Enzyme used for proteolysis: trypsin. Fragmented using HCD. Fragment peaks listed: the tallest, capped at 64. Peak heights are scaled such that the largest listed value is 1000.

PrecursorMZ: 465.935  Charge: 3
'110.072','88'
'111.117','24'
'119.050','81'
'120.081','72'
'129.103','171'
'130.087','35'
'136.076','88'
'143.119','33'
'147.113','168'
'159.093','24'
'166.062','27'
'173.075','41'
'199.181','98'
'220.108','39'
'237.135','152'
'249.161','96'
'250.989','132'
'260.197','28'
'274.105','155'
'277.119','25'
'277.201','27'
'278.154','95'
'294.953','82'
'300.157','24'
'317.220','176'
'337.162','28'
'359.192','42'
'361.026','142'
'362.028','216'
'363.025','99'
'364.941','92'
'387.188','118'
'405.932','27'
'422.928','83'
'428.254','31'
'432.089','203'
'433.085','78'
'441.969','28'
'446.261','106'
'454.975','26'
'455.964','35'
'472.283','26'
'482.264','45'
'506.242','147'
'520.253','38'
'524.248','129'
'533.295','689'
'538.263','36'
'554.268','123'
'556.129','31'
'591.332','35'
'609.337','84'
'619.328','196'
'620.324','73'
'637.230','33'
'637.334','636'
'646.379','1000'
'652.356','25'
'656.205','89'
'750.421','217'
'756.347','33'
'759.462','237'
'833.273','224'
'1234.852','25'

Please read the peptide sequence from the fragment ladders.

Charge 3+ and m/z 465.935 put the neutral mass of the precursor at 1394.783 Da.

y series, C-terminal residue first, counted from water plus a proton (19.018):
y1 147.113: +128.095 = K
y2 260.197: +113.084 = L/I
y3 317.220: +57.023 = G
y4 446.261: +129.041 = E
y5 533.295: +87.034 = S
y6 646.379: +113.084 = L/I
y7 759.462: +113.083 = L/I
MH+ minus the last y ion: 636.33 = an unassigned stretch

The b-ion series, read from the N-terminus, with a start of 1.007 (one proton):
b2 237.135: +236.128 = a mass that would fit H + V
b? 524.248: +287.113 = a mass that would fit T + W
b? 637.334: +113.086 = L/I
b? 750.421: +113.087 = L/I

These steps get as far as {236.128}{287.113}LLLSEGLK, leaving the gaps open. Read L as L or I.

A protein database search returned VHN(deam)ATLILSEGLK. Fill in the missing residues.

Gap 236.128 -> VH (236.127)
Gap 287.113 -> N(deam)AT (287.112)
The whole peptide comes to 1394.777 Da, against 1394.783 measured.

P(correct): 99%
Assigned peaks: y6+ = 646.379, y5+ = 533.295, b6+ = 637.334, y7+ = 759.462, b7+ = 750.421, b6-H2O+ = 619.328, y3+ = 317.220, y1-H2O+ = 129.103, y1+ = 147.113, internal SEG = 274.105, b2+ = 237.135, b5-H2O+ = 506.242, b5+ = 524.248, internal LSEG = 387.188, y4+ = 446.261, Imm-H = 110.072, a6+ = 609.337, y1-NH3+ = 130.087, y4-H2O+ = 428.254, y2+ = 260.197, internal EGL = 300.157